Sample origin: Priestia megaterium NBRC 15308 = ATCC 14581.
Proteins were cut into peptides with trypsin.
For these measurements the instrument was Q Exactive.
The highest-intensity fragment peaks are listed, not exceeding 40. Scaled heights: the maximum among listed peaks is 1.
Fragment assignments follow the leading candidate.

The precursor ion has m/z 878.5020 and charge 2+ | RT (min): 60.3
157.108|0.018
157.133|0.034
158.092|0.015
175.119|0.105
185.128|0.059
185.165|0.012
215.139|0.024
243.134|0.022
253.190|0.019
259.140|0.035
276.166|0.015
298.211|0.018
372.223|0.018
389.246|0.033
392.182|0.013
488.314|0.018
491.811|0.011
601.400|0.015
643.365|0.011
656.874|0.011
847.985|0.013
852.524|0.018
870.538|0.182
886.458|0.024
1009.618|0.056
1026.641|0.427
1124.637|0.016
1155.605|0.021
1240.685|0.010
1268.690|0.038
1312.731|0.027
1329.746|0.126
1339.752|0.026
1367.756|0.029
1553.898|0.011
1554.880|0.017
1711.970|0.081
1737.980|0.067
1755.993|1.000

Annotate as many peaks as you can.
{"y1": 175.119, "y2": 276.166, "y3": 389.246, "y4": 488.314, "y5": 601.400, "y8": 870.538, "y9": 1026.641, "y12": 1329.746, "b2": 185.128, "b3": 298.211, "b8": 886.458, "b11": 1155.605, "b12": 1268.690, "b13": 1367.756, "y1-18": 157.108, "y1-17": 158.092, "y2-17": 259.140, "y3-17": 372.223, "y8-18": 852.524, "y9-17": 1009.618, "y10-17": 1124.637, "y12-17": 1312.731, "y12-17^2": 656.874, "a2": 157.133, "a12": 1240.685, "a13": 1339.752, "parent": 1755.993, "internal-LT": 215.139, "internal-LE": 243.134}

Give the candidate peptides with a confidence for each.
LALESTDRPTALVLTR [0.99]

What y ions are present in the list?
y1, y2, y3, y4, y5, y8, y9 and y12.

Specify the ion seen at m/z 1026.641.
The ion y9 gives the peak at m/z 1026.641; it corresponds to the last 9 residues (RPTALVLTR), charge 1+.

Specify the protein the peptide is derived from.
Transketolase (tkt, A0A0B6ALW7), residues 506 to 521.

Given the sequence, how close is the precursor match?
m/z (calc) = 878.5018; error = +0.2 ppm.